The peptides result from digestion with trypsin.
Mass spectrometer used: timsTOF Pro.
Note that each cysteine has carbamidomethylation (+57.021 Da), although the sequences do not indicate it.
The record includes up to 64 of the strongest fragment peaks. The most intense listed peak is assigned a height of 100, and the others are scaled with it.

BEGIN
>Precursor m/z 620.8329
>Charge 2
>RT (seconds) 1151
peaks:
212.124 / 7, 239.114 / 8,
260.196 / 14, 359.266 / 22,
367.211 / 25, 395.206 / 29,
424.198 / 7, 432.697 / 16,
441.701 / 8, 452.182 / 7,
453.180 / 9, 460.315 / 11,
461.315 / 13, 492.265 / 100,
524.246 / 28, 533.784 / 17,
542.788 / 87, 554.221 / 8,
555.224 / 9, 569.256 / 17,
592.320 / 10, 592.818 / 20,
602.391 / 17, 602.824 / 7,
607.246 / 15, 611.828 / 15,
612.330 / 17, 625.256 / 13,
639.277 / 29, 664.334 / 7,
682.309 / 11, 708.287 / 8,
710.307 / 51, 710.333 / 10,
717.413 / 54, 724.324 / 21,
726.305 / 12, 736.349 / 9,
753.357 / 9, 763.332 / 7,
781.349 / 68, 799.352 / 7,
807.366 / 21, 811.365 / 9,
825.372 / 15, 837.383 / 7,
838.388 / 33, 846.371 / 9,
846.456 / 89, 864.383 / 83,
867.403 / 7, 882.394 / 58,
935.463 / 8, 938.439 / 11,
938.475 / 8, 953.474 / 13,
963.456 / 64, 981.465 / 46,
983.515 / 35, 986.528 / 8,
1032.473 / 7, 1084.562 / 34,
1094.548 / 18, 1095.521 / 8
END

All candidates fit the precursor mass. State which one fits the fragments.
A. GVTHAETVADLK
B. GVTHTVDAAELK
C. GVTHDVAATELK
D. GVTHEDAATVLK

The answer is D.

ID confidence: secure, 99%
Fragment ions: 239.114 is internal TH | 260.196 is y2+ | 359.266 is y3+ | 367.211 is a4+ | 395.206 is b4+ | 432.697 is b9-H2O++ | 441.701 is b9++ | 460.315 is y4+ | 492.265 is y9++ | 524.246 is b5+ | 533.784 is y10-H2O++ | 542.788 is y10++ | 592.320 is y11++ | 602.391 is y6+ | 611.828 is precursor-H2O++ | 612.330 is precursor-H2O++ M+1 | 639.277 is b6+ | 710.307 is b7+ | 717.413 is y7+ | 753.357 is a8+ | 763.332 is b8-H2O+ | 781.349 is b8+ | 846.456 is y8+ | 864.383 is b9-H2O+ | 882.394 is b9+ | 953.474 is a10+ | 963.456 is b10-H2O+ | 981.465 is b10+ | 983.515 is y9+ | 1084.562 is y10+ | 1094.548 is b11+